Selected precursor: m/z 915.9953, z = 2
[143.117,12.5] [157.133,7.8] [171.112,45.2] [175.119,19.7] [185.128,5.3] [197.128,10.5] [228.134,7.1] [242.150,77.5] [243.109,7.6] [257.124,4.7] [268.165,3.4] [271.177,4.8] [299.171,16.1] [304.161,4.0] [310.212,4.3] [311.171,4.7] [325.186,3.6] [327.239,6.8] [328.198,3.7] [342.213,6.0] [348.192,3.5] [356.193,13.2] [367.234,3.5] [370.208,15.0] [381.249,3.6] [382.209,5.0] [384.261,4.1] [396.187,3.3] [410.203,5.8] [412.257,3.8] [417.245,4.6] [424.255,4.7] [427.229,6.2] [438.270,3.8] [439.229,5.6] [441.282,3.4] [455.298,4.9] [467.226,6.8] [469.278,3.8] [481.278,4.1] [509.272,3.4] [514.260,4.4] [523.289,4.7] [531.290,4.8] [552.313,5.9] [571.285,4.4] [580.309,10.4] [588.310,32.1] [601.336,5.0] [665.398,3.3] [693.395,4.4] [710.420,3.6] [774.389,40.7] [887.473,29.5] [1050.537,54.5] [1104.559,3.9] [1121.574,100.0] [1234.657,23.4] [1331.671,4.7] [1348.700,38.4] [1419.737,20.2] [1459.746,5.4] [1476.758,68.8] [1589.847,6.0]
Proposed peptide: GLAIGANIAYLWGNLER
Estimated confidence: 99%
Runners-up: -
Elemental formula: C84H131N23O23 | Precursor error: -1.5 ppm | Share of listed intensity explained: 82% | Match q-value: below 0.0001
Assigned peaks:
[143.117,12.5](a2) [157.133,7.8](int(LA-CO)) [171.112,45.2](b2) [175.119,19.7](y1) [185.128,5.3](int(LA)) [197.128,10.5](n/a) [228.134,7.1](int(NI)) [242.150,77.5](b3) [243.109,7.6](int(GAN)) [257.124,4.7](n/a) [268.165,3.4](n/a) [271.177,4.8](n/a) [299.171,16.1](int(ANI)) [304.161,4.0](y2) [310.212,4.3](n/a) [311.171,4.7](n/a) [325.186,3.6](n/a) [327.239,6.8](n/a) [328.198,3.7](n/a) [342.213,6.0](n/a) [348.192,3.5](int(IAY)) [356.193,13.2](int(IGAN)) [367.234,3.5](n/a) [370.208,15.0](int(ANIA)) [381.249,3.6](n/a) [382.209,5.0](n/a) [384.261,4.1](a5) [396.187,3.3](n/a) [410.203,5.8](n/a) [412.257,3.8](b5) [417.245,4.6](y3) [424.255,4.7](n/a) [427.229,6.2](n/a) [438.270,3.8](n/a) [439.229,5.6](n/a) [441.282,3.4](n/a) [455.298,4.9](n/a) [467.226,6.8](n/a) [469.278,3.8](n/a) [481.278,4.1](n/a) [509.272,3.4](n/a) [514.260,4.4](y4-NH3) [523.289,4.7](n/a) [531.290,4.8](y4) [552.313,5.9](n/a) [571.285,4.4](y5-NH3) [580.309,10.4](b7-NH3) [588.310,32.1](y5) [601.336,5.0](n/a) [665.398,3.3](n/a) [693.395,4.4](b8-NH3) [710.420,3.6](b8) [774.389,40.7](y6) [887.473,29.5](y7) [1050.537,54.5](y8) [1104.559,3.9](n/a) [1121.574,100.0](y9) [1234.657,23.4](y10) [1331.671,4.7](y11-NH3) [1348.700,38.4](y11) [1419.737,20.2](y12) [1459.746,5.4](n/a) [1476.758,68.8](y13) [1589.847,6.0](y14)

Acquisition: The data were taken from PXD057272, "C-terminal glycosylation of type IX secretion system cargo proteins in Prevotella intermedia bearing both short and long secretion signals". Organism of origin: Prevotella intermedia ATCC 25611 = DSM 20706. The sample: strain: ATCC 25611; medium: brain-heart infusion and tryptic soy broth with hemin, vitamin K and cysteine; time: 24 h growth. The peptides come from proteins digested with trypsin. Acquisition was done on Orbitrap Fusion Lumos.